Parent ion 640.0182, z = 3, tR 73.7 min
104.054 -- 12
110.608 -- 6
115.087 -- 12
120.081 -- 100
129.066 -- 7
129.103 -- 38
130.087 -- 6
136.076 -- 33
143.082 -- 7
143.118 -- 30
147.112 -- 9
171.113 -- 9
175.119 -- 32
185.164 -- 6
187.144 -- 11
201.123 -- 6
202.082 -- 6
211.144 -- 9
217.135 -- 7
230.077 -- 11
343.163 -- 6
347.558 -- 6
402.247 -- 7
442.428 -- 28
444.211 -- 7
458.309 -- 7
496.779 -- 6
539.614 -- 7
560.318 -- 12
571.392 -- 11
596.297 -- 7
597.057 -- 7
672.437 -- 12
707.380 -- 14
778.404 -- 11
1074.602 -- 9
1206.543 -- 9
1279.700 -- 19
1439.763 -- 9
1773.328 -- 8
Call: AVMDSGALVSDSLTIALVR [highly likely]
Modifications: none | Elemental formula: C82H144N22O28S | Calculated mass: 1917.0241 Da | Precursor error: +4.5 ppm | Explained intensity: 20% | Backbone bonds with an ion: 5 of 18 | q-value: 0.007
Matched peaks: 175.12 (y1); 143.12 (a2); 672.44 (y6); 104.05 (imm(M)); 571.39 (y5); 171.11 (b2); 458.31 (y4)

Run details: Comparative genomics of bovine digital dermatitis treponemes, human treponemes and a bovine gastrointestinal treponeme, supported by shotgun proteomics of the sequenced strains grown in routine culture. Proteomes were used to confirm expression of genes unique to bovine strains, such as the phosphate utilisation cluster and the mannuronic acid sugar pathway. Sample conditions: material: cell pellet. Digestion enzyme: trypsin. The instrument was Q Exactive.